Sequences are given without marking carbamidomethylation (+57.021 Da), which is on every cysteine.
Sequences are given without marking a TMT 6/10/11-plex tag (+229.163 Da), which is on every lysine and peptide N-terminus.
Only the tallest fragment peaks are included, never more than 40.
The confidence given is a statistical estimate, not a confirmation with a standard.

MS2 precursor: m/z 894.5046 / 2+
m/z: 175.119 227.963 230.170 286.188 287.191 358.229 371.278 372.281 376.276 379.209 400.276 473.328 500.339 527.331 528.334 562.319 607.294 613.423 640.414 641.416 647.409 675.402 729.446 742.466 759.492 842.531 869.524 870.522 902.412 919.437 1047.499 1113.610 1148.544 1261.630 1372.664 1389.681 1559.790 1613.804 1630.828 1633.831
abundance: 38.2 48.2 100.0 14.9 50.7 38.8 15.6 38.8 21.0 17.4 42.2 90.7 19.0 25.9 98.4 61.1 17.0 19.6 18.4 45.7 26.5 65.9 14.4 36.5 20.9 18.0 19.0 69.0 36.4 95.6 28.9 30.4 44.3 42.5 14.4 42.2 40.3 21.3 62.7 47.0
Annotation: 376.276 y1, 473.328 y2, 729.446 y4, 1113.610 y8, 358.229 b1, 562.319 b3, 675.402 b4, 647.409 a4, 230.170 tag ion
Possible peptides:
- QFGLPATDQQPK (prob. 99%)
Modified residues: only the fixed ones
Molecular formula: C75[13C]8H132N18[15N]2O23
Calculated monoisotopic mass: 1786.9983 Da
Precursor mass error: -2.1 ppm
Bonds covered: 6 of 11
Observed mass: 1786.995 Da

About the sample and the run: Species of origin: Drosophila melanogaster. Sample conditions: material: embryos; time: 18-24 h after egg laying; extract: anti-HA immunoprecipitation; mixed conditions: BRWD3-HA IP and Oregon-R control IP, 3 replicates each. Protease used: trypsin. Data were collected with HCD fragmentation on Orbitrap Fusion.